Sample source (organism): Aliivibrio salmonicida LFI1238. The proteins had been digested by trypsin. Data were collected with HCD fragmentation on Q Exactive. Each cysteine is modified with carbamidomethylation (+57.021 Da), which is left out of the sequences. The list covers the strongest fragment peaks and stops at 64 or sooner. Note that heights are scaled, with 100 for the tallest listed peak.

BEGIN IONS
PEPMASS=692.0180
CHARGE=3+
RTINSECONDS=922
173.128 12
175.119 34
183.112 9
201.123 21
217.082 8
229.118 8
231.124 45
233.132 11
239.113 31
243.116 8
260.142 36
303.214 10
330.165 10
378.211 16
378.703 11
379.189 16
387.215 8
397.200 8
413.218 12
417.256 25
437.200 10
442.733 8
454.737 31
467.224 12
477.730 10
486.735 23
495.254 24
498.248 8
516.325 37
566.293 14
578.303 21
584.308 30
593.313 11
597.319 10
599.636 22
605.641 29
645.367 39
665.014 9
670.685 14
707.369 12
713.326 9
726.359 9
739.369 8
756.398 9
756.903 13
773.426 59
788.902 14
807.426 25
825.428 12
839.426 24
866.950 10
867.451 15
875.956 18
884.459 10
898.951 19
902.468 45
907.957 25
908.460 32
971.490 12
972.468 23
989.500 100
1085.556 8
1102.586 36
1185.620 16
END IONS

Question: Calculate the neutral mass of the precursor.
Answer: Neutral mass: 2073.032 Da; formula: (m/z − 1.00728) × 3.

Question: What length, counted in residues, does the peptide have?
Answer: 17 residues in total.

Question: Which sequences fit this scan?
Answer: MKHTVEVM(ox)ISEQEVNKR, 0.99

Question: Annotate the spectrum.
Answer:
175.119  y(1)
303.214  y(2)
417.256  y(3)
516.325  y(4)
645.367  y(5)
773.426  y(6)
387.215  y(6)++
902.468  y(7)
989.500  y(8)
495.254  y(8)++
1102.586  y(9)
739.369  y(12)++
788.902  y(13)++
839.426  y(14)++
907.957  y(15)++
605.641  y(15)+++
260.142  b(2)
397.200  b(3)
498.248  b(4)
597.319  b(5)
726.359  b(6)
825.428  b(7)
413.218  b(7)++
972.468  b(8)
486.735  b(8)++
1085.556  b(9)
756.398  y(6)-NH3
378.211  y(6)-H2O++
378.703  y(6)-NH3++
884.459  y(7)-H2O
442.733  y(7)-H2O++
971.490  y(8)-H2O
1185.620  y(10)-CH4SO
707.369  y(12)-CH4SO++
756.903  y(13)-CH4SO++
807.426  y(14)-CH4SO++
875.956  y(15)-CH4SO++
898.951  y(15)-H2O++
243.116  b(2)-NH3
379.189  b(3)-H2O
908.460  b(8)-CH4SO
477.730  b(8)-H2O++
670.685  prec-CH4SO+++
173.128  int TV-CO
183.112  int TV-H2O
201.123  int TV
217.082  int SE
229.118  int VE
239.113  int HT
330.165  int TVE
467.224  int HTVE